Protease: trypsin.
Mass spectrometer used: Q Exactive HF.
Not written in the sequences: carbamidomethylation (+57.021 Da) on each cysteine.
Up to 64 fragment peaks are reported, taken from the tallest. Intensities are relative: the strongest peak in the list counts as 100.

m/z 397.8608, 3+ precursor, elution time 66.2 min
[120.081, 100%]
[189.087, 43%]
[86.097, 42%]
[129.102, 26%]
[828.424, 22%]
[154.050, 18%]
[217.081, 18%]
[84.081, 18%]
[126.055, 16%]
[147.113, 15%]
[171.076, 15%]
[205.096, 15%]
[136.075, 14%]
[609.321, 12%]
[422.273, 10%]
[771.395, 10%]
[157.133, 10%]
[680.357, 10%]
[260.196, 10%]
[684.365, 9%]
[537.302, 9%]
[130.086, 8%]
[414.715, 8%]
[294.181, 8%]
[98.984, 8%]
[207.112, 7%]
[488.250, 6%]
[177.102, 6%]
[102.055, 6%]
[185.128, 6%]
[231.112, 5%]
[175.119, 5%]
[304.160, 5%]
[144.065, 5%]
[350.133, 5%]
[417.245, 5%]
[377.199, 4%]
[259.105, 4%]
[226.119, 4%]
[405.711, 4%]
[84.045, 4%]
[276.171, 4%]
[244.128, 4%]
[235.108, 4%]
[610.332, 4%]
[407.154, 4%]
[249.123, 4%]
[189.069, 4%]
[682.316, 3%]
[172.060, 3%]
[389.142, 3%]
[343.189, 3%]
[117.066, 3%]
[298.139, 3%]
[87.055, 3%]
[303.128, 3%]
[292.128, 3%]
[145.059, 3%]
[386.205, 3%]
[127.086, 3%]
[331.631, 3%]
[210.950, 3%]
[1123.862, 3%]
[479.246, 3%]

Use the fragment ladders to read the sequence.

Charge 3+ and m/z 397.8608 put the neutral mass of the precursor at 1190.561 Da.

y-ion series, C-terminus onward, starting at 19.018 (water plus a proton):
y1 147.113: +128.095 = K
y2 294.181: +147.068 = F
y3 422.273: +128.092 = K
y4 537.302: +115.029 = D
y5 684.365: +147.063 = F
y6 771.395: +87.030 = S
y7 828.424: +57.029 = G
Mass difference, last y ion to MH+: 363.14 = a gap of unknown composition

That gives [363.14 Da]GSFDKFK; these steps do not settle the rest.

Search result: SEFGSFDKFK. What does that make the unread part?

363.14: SEF, 363.143 by calculation
Its calculated mass is 1190.561 Da, and the precursor gives 1190.561.

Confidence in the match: 0.99
Fragment matches: Imm-E-H2O = 84.045; Imm-K-NH3 = 84.081; Imm-E = 102.055; internal GS-CO = 117.066; Imm-F = 120.081; y(1)-H2O = 129.102; y(1)-NH3 = 130.086; internal GS = 145.059; y(1) = 147.113; internal FG-CO = 177.102; a(2) = 189.087; internal FG = 205.096; internal SF-CO = 207.112; b(2) = 217.081; internal SF = 235.108; internal DK = 244.128; y(2)-H2O = 276.171; internal FGS = 292.128; y(2) = 294.181; internal SFD = 350.133; y(6)-H2O++ = 377.199; y(6)++ = 386.205; y(7)-H2O++ = 405.711; internal GSFD = 407.154; y(7)++ = 414.715; y(3) = 422.273; y(8)-H2O++ = 479.246; y(8)++ = 488.250; y(4) = 537.302; y(5) = 684.365; y(6) = 771.395; y(7) = 828.424